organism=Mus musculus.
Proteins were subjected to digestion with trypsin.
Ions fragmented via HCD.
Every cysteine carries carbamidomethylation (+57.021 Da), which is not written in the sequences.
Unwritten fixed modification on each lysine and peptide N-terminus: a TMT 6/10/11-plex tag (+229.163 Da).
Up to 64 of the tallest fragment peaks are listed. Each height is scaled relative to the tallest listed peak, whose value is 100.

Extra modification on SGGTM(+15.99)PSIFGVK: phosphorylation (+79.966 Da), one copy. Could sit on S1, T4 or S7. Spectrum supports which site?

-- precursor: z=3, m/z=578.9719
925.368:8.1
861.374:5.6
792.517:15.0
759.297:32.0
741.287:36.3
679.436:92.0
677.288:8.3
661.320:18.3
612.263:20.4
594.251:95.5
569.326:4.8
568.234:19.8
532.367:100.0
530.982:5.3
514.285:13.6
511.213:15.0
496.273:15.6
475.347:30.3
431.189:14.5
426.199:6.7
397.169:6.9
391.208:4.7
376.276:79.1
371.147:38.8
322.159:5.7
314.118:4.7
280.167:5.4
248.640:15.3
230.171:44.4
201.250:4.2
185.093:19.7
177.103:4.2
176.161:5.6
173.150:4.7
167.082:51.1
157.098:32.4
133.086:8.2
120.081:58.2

Modification at S1 explains b1+ at 397.169 and b3+ at 511.213; modification at T4 does not. S1, not S7, is consistent with b3+ at 511.213, b4+ at 612.263 and b5+ at 759.297. The site turns out to be S1: S(+79.97)GGTM(+15.99)PSIFGVK.

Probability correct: 0.99
Explained peaks: 120.081: imm F, 157.098: int GV, 167.082: int PS-H2O, 185.093: int PS, 230.171: intact tag, 376.276: y1+, 397.169: b1+, 426.199: a2+, 475.347: y2+, 511.213: b3+, 514.285: b4-H3PO4+, 532.367: y3+, 594.251: b4-H2O+, 612.263: b4+, 661.320: b5-H3PO4+, 679.436: y4+, 741.287: b5-H2O+, 759.297: b5+, 792.517: y5+, 925.368: b7-H2O+